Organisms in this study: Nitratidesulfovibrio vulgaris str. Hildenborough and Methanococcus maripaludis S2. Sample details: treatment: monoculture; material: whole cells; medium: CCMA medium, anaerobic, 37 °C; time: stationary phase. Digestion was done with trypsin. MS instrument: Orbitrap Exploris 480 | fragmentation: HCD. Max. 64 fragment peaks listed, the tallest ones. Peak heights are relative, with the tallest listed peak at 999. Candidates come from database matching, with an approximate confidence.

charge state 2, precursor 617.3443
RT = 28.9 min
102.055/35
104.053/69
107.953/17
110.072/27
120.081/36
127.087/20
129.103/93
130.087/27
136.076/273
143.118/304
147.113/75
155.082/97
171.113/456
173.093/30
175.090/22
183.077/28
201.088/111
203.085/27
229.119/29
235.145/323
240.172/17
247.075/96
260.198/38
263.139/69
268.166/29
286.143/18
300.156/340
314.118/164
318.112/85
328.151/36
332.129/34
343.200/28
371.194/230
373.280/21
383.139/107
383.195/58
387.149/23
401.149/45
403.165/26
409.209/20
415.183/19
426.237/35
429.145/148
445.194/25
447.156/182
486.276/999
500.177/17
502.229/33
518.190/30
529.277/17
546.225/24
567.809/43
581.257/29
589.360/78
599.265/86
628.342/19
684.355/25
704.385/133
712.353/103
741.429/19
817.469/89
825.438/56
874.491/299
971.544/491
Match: VYPGIDSEILK - near certain, 99%
Modifications: none | Formula: C57H92N12O18 | Share of listed intensity explained: 64% | Backbone bonds with an ion: 9 of 10 | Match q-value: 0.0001 | Protein: Glutamyl-tRNA(Gln) amidotransferase subunit D (gatD, P61400) | Protein positions: 296-306 | Species: Methanococcus maripaludis | Stretches of unproven order: S7-E8
Annotation: 486.276 y9 2+, 971.544 y9, 171.113 internal GI, 235.145 a2, 143.118 internal GI-CO, 874.491 y8, 136.076 Imm-Y, 704.385 y6, 155.082 internal PG, 129.103 y1-H2O, 817.469 y7, 599.265 internal PGIDSE, 589.360 y5, 147.113 y1, 263.139 b2, 383.195 internal PGID, 567.809 y10 2+, 260.198 y2, 102.055 Imm-E, 229.119 internal ID, 268.166 internal PGI, 130.087 y1-NH3, 445.194 internal IDSE, 373.280 y3, 127.087 internal PG-CO, 286.143 internal GID